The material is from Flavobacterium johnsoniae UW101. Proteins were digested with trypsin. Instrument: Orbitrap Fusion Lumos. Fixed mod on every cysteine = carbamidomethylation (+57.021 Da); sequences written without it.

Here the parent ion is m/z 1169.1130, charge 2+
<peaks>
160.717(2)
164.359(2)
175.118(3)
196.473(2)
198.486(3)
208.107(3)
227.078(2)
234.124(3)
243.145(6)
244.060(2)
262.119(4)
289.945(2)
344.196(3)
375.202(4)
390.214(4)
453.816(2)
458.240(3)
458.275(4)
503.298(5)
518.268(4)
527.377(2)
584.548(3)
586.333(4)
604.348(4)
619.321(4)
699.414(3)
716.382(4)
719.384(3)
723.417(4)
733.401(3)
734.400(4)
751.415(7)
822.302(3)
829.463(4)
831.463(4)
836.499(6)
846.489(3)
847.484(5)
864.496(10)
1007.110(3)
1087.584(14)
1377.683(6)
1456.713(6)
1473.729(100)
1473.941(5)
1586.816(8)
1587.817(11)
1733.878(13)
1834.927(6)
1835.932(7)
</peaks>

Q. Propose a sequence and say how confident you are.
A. KNFLTFIPSSDQQIVTSQQR - 99%

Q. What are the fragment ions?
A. y1 175.12; internal NF-28 234.12; b2 243.15; internal NF 262.12; internal NFL 375.20; b3 390.21; b4 503.30; y4 518.27; b5-18 586.33; b5 604.35; y5 619.32; a6 723.42; b6-18 733.40; b6 751.42; y7 831.46; a7 836.50; b7-18 846.49; b7 864.50; y9 1087.58; y13-17 1456.71; y13 1473.73; y14 1586.82; y14+i 1587.82; y15 1733.88; y16 1834.93; y16+i 1835.93